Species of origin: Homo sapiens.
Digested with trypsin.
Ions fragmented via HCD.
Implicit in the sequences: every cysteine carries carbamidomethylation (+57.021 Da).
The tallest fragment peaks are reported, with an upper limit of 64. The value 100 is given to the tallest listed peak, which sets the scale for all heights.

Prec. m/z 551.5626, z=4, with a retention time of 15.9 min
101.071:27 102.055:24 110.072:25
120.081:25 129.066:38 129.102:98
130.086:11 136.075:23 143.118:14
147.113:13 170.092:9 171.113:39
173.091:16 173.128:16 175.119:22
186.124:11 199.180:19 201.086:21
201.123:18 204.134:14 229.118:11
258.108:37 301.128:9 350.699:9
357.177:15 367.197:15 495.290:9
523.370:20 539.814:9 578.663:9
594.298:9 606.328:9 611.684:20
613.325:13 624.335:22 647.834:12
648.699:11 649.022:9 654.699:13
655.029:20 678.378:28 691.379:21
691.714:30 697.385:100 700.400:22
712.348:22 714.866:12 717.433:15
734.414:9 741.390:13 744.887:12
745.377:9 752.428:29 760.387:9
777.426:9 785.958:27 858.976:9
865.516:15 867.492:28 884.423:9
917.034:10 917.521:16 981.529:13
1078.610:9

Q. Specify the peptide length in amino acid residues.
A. 19 amino acid residues.

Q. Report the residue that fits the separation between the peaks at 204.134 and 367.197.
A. The match is tyrosine (Y): gap 163.063, residue mass 163.063.

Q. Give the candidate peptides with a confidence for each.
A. IGAEVYHNLKNVIKEKYGK, high, 99%

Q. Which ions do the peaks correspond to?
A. int(GA-CO) = 101.071, imm(E) = 102.055, imm(H) = 110.072, int(GA) = 129.066, y1-H2O = 129.102, y1-NH3 = 130.086, imm(Y) = 136.075, a2 = 143.118, y1 = 147.113, b2 = 171.113, int(AE-CO) = 173.091, y2-H2O = 186.124, int(AE) = 201.086, int(EV-CO) = 201.123, y2 = 204.134, int(EV) = 229.118, int(GAE) = 258.108, int(YH) = 301.128, int(GAEV) = 357.177, y3 = 367.197, y4 = 495.290, y9^2 = 539.814, y14^3 = 578.663, y5-H2O = 606.328, y15^3 = 611.684, y5 = 624.335, y16^3 = 654.699, y16^3 isotope = 655.029, y17^3 = 678.378, y18^3 = 697.385, y12^2 = 717.433, y6-H2O = 734.414, y6 = 752.428, y13^2 = 785.958, y14-NH3^2 = 858.976, y7 = 865.516, y14^2 = 867.492, b8 = 884.423, y15^2 = 917.034, y9 = 1078.610

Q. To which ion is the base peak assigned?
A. The peak at m/z 697.385 comes from y18^3, that is, the last 18 residues (GAEVYHNLKNVIKEKYGK), charge 3+.